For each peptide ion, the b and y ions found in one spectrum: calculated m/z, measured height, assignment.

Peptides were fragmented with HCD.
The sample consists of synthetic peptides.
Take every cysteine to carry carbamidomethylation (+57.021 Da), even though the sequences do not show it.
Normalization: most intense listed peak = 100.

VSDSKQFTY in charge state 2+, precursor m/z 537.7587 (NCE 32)
(182.08, 100) [y1] (975.44, 73) [y8]
(187.11, 62) [b2] (283.13, 55) [y2]
(888.41, 42) [y7] (773.38, 35) [y6]
(645.32, 27) [b6] (792.39, 27) [b7]
(686.35, 20) [y5] (558.26, 15) [y4]
(893.44, 12) [b8] (389.17, 8) [b4]
(517.26, 8) [b5] (302.13, 7) [b3]
(430.20, 3) [y3] (447.22, 3) [b8^2]
(387.20, 2) [y6^2] (323.16, 1) [b6^2]

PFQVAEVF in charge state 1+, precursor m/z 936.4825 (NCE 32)
(373.19, 100) [b3] (472.26, 29) [b4]
(672.34, 22) [b6] (543.29, 18) [b5]
(245.13, 17) [b2] (771.40, 5) [b7]
(265.15, 1) [y2]

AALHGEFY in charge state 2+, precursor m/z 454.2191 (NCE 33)
(182.08, 100) [y1] (579.29, 81) [b6]
(450.25, 23) [b5] (393.22, 21) [b4]
(726.36, 21) [b7] (329.15, 12) [y2]
(143.08, 6) [b2] (652.27, 5) [y5]
(765.36, 3) [y6] (290.15, 2) [b6^2]
(836.39, 2) [y7]

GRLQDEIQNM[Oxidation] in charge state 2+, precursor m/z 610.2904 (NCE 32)
(570.30, 100) [b5] (166.05, 93) [y1]
(280.10, 63) [y2] (455.27, 22) [b4]
(214.13, 13) [b2] (327.21, 8) [b3]
(350.17, 5) [b6^2] (408.15, 5) [y3]
(285.65, 2) [b5^2] (406.72, 2) [b7^2]

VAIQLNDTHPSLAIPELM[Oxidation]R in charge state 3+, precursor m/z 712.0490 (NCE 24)
(861.95, 100) [y15^2] (925.98, 77) [y16^2]
(661.33, 60) [y5] (805.40, 57) [y14^2]
(171.11, 42) [b2] (982.52, 35) [y17^2]
(284.20, 23) [b3] (331.17, 20) [y5^2]
(412.26, 19) [b4] (690.87, 16) [y12^2]
(1018.04, 14) [y18^2] (1142.62, 14) [y10]
(680.86, 13) [b13^2] (571.82, 12) [y10^2]
(525.34, 9) [b5] (748.38, 8) [y13^2]
(774.42, 8) [y6] (845.45, 8) [y7]
(640.34, 5) [y11^2] (645.35, 4) [b12^2]
(737.41, 4) [b14^2] (992.52, 4) [b9]
(435.24, 3) [y3] (754.41, 3) [b7]
(387.71, 2) [y6^2] (588.80, 2) [b11^2]
(639.38, 2) [b6] (958.54, 2) [y8]
(1045.57, 2) [y9] (1360.72, 2) [b13]
(1473.81, 2) [b14] (175.12, 1) [y1]
(496.76, 1) [b9^2]

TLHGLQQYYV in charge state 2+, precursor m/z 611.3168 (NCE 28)
(941.48, 100) [b8] (778.42, 79) [b7]
(281.15, 58) [y2] (471.25, 26) [b8^2]
(650.36, 25) [b6] (389.71, 19) [b7^2]
(1104.55, 15) [b9] (522.30, 11) [b5]
(118.09, 10) [y1] (352.20, 6) [b3]
(409.22, 5) [b4] (813.41, 5) [y6]
(325.68, 4) [b6^2] (444.21, 4) [y3]
(552.78, 2) [b9^2]

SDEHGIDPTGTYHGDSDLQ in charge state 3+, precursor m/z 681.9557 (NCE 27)
(892.85, 100) [b17^2] (147.08, 87) [y1]
(754.30, 33) [b7] (949.40, 33) [b18^2]
(639.27, 11) [b6] (791.82, 11) [b15^2]
(260.16, 9) [y2] (469.17, 9) [b4]
(526.19, 6) [b5] (705.80, 5) [b13^2]
(835.34, 3) [b16^2] (1273.53, 3) [b12]
(476.70, 2) [b9^2] (734.31, 2) [b14^2]
(934.39, 2) [y8] (1092.46, 2) [y10]
(203.07, 1) [b2] (377.65, 1) [b7^2]
(1110.47, 1) [b11]

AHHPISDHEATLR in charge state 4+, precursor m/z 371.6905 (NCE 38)
(175.12, 100) [y1] (460.29, 64) [y4]
(209.10, 56) [b2] (589.33, 47) [y5]
(346.16, 36) [b3] (389.25, 31) [y3]
(363.70, 25) [y6^2] (288.20, 19) [y2]
(726.39, 17) [y6] (928.45, 14) [y8]
(464.73, 8) [y8^2] (173.58, 6) [b3^2]
(421.21, 6) [y7^2] (758.36, 6) [b7]
(841.42, 6) [y7] (379.68, 3) [b7^2]
(521.27, 3) [y9^2]